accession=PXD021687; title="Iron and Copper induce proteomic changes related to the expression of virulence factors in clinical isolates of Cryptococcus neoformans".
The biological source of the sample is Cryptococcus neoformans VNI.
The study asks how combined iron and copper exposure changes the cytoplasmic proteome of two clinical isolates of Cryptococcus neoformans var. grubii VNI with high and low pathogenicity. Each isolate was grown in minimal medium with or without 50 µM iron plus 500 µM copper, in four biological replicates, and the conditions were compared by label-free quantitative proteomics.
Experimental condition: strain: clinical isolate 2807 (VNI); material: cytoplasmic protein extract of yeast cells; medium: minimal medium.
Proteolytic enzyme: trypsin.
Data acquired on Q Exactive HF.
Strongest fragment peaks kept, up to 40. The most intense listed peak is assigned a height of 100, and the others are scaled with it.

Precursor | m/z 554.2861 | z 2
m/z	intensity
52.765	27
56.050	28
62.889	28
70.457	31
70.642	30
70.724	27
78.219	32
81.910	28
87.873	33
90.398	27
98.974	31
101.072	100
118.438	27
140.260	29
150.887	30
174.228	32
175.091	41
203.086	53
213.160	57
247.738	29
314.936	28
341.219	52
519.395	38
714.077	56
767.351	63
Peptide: VLQPYM[Oxidation]QGR, fairly confident
Modifications: oxidation on M6
Chemical formula: C48H78N14O14S
Error: +3.1 ppm
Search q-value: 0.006
Taxon: Cryptococcus neoformans
Order not fixed by the main ion series: V1-L2, P4-R9
Peak assignments:
- 767.351: y6
- 213.160: b2
- 341.219: b3
- 101.072: imm. Q